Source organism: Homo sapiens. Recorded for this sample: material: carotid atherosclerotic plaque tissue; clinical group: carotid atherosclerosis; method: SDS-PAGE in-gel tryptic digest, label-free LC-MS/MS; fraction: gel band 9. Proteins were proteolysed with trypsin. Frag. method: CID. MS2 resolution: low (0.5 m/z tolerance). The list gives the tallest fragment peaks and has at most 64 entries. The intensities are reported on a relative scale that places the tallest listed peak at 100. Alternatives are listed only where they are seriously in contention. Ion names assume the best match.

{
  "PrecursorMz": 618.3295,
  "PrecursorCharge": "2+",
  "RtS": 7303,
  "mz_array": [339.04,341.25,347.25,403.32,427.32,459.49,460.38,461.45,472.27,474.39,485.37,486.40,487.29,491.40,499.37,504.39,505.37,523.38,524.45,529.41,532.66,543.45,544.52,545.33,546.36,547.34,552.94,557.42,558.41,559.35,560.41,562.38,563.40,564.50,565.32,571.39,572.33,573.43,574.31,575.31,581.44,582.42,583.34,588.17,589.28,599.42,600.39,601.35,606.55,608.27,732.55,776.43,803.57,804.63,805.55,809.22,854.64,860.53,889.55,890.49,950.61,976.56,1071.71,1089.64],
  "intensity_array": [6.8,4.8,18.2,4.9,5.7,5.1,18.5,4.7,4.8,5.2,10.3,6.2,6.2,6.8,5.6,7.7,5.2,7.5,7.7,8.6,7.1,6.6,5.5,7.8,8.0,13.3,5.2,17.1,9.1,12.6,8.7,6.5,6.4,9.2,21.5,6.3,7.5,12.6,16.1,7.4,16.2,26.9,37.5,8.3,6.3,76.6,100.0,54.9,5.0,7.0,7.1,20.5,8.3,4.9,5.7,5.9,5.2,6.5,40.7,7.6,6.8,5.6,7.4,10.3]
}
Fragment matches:
y3+ 347.25
y4+ 460.38
y4+ iso1 461.45
b4+ 491.40
y5+ 573.43
b7+ 776.43
y8+ 860.53
b8+ 889.55
b8+ iso1 890.49
b9+ 976.56
b10-H2O+ 1071.71
b10+ 1089.64
Putative peptide: IYVDDGLISLQ, fairly high
Modifications: none | Elemental formula: C56H90N12O19 | Monoisotopic mass: 1234.6445 Da | Explained intensity: 19% | Bonds covered: 7 of 10 | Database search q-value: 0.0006 | Source protein: Pyruvate kinase PKM (PKM, P14618) | Protein positions: 174-184 | Taxon: Homo sapiens | Observed mass: 1234.644 Da